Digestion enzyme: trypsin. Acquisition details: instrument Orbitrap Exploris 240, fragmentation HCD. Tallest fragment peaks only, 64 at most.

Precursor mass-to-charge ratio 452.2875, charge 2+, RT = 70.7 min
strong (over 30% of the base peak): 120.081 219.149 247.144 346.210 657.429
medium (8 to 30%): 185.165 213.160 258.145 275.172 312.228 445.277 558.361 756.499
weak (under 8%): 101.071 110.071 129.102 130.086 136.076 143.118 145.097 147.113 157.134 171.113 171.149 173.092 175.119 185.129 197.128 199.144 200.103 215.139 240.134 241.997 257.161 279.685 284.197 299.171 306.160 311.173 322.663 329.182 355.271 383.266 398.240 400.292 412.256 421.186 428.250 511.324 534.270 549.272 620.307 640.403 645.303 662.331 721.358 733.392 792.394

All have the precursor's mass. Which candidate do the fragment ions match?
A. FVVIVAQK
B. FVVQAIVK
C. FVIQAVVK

A fits best. The matched b and y ions number 9 for A, 7 for B and 4 for C.

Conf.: 99%
Peaks accounted for: 101.071 imm Q, 120.081 imm F, 129.102 y1-H2O, 130.086 y1-NH3, 143.118 int(VA-CO), 147.113 y1, 171.113 int(VA), 171.149 int(VV-CO), 185.165 int(VI-CO), 199.144 int(VV), 200.103 int(AQ), 213.160 int(VI), 219.149 a2, 247.144 b2, 257.161 y2-H2O, 258.145 y2-NH3, 275.172 y2, 279.685 y5^2, 284.197 int(IVA), 299.171 int(VAQ), 312.228 int(VVI), 329.182 y3-NH3, 346.210 b3, 383.266 int(VIVA), 412.256 int(IVAQ), 428.250 y4-NH3, 445.277 y4, 558.361 b5, 640.403 y6-NH3, 657.429 y6, 756.499 y7